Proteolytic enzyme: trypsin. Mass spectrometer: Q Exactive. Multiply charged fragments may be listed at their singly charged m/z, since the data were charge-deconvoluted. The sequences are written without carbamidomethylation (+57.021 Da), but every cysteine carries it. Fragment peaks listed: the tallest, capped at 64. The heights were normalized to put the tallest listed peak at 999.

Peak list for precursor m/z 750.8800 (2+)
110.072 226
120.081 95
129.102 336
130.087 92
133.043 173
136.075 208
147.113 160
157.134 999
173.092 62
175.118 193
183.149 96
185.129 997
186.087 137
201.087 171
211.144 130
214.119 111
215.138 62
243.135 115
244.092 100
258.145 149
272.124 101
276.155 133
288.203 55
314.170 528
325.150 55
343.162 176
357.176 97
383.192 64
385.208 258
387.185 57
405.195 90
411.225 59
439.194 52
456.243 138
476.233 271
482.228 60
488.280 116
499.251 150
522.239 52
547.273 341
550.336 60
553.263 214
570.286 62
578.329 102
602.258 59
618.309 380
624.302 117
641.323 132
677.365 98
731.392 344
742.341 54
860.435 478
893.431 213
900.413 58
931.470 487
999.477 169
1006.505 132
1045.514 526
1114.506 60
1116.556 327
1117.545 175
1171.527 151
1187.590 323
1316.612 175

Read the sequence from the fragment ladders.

The precursor sits at m/z 750.8800 with charge 2+, so the neutral mass is 1499.745 Da.

y ladder as read from the C-terminus, with water plus a proton (19.018) as the base:
y1 147.113: +128.095 = K
y2 276.155: +129.042 = E
y3 405.195: +129.040 = E
y4 476.233: +71.038 = A
y5 547.273: +71.040 = A
y6 618.309: +71.036 = A
y7 731.392: +113.083 = L/I
y8 860.435: +129.043 = E
y9 931.470: +71.035 = A
y10 1045.514: +114.044 = N
y11 1116.556: +71.042 = A
y12 1187.590: +71.034 = A
Difference between MH+ and the last y ion: 313.16 = a gap, not read here

Reading the b ions from the N-terminus, with a proton (1.007) as the start:
b2 185.129: +184.122 = a gap that may be A + L/I (this step gives no order)
b3 314.170: +129.041 = E
b4 385.208: +71.038 = A
b5 456.243: +71.035 = A
b6 570.286: +114.043 = N
b7 641.323: +71.037 = A

That gives [gap 184.122]EAANAELAAAEEK; these steps do not settle the rest. L = Leu or Ile.

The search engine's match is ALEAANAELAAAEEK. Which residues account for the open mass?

AL weighs 184.121, for the gap of 184.122.
The whole peptide comes to 1499.747 Da, against 1499.745 measured.

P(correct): 0.99
Ions assigned: y1-H2O = 129.10; y1-NH3 = 130.09; y1 = 147.11; a2 = 157.13; EA-CO internal = 173.09; b2 = 185.13; AN internal = 186.09; EA internal = 201.09; AAA internal = 214.12; LE-CO internal = 215.14; LE internal = 243.14; y2-H2O = 258.15; EAA internal = 272.12; y2 = 276.16; b3 = 314.17; AAAE internal = 343.16; b4 = 385.21; y3-H2O = 387.19; y3 = 405.20; b5 = 456.24; y4 = 476.23; y5 = 547.27; b6-NH3 = 553.26; b6 = 570.29; y6 = 618.31; b7-NH3 = 624.30; b7 = 641.32; y7 = 731.39; y8 = 860.44; y9 = 931.47; y10 = 1045.51; y11 = 1116.56; y12 = 1187.59